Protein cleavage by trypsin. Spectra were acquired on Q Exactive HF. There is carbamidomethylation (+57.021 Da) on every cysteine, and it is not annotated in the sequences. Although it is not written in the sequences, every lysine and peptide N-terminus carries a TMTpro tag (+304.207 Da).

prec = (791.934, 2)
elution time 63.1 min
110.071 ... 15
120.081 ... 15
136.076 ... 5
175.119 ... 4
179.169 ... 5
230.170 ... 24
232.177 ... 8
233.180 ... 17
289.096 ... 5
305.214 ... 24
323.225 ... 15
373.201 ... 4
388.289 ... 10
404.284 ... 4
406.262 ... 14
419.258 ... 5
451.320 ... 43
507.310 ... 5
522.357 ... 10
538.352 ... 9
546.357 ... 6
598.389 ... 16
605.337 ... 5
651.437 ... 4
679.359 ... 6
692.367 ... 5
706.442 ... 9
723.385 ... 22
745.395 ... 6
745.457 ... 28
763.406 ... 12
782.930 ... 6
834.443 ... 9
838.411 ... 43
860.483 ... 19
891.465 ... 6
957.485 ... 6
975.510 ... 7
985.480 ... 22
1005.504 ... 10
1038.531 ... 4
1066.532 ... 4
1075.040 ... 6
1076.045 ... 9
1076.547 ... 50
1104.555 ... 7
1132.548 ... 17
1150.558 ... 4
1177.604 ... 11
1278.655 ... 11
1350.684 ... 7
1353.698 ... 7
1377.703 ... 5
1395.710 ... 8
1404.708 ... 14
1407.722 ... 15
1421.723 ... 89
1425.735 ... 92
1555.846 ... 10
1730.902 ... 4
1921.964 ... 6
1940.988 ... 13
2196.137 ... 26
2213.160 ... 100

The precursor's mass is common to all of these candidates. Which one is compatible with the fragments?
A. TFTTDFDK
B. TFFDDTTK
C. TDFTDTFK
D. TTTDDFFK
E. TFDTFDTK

Choose D, TTTDDFFK. For the b and y ions, the match counts are 4 for A, 4 for B, 6 for C, 12 for D and 4 for E.

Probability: 99%
Fragment matches:
m/z 451.32: y1
m/z 598.39: y2
m/z 745.46: y3
m/z 860.48: y4
m/z 975.51: y5
m/z 1177.60: y7
m/z 406.26: b1
m/z 507.31: b2
m/z 723.39: b4
m/z 838.41: b5
m/z 985.48: b6
m/z 1132.55: b7
m/z 957.49: a6
m/z 1104.56: a7
m/z 782.93: precursor-18^2+
m/z 120.08: imm F
m/z 305.21: whole tag